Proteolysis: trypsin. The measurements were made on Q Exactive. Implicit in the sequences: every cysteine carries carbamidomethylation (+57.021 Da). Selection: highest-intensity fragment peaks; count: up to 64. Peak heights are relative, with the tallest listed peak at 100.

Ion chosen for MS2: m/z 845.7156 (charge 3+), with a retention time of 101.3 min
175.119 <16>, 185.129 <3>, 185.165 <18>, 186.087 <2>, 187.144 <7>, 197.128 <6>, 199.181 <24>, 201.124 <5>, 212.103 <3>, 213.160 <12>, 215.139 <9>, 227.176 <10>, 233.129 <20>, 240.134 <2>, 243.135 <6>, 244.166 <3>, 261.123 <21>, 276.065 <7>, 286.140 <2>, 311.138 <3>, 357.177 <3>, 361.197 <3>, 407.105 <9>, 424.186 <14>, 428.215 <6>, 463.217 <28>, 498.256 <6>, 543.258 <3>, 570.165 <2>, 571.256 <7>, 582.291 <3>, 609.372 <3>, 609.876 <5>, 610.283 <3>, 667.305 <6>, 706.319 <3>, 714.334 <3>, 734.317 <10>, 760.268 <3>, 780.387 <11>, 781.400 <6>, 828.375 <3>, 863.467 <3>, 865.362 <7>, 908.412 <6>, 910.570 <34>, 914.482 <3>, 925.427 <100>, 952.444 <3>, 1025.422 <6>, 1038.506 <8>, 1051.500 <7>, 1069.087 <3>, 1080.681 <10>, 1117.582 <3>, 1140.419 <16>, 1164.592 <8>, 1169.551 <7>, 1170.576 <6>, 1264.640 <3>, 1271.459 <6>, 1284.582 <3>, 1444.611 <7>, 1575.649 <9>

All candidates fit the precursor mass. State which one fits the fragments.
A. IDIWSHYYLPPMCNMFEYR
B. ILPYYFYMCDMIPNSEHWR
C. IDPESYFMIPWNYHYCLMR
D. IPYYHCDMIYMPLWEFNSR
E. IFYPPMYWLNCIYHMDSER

ILPYYFYMCDMIPNSEHWR, candidate B. How many b and y ions match? 1 for A, 13 for B, 1 for C, 1 for D and 1 for E.

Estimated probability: 99%
What each peak is:
y1: 175.12
a2: 199.18
internal PN: 212.10
b2: 227.18
internal PY-CO: 233.13
internal PY: 261.12
internal CD: 276.07
internal YF: 311.14
y2: 361.20
internal MCD: 407.11
internal PYY: 424.19
y7 2+: 463.22
y3: 498.26
internal YMCD: 570.17
internal PYYF: 571.26
y5: 714.33
internal PYYFY: 734.32
y6: 828.38
internal PYYFYM: 865.36
y7: 925.43
y8: 1038.51
y9: 1169.55
y10: 1284.58
y11: 1444.61
y12: 1575.65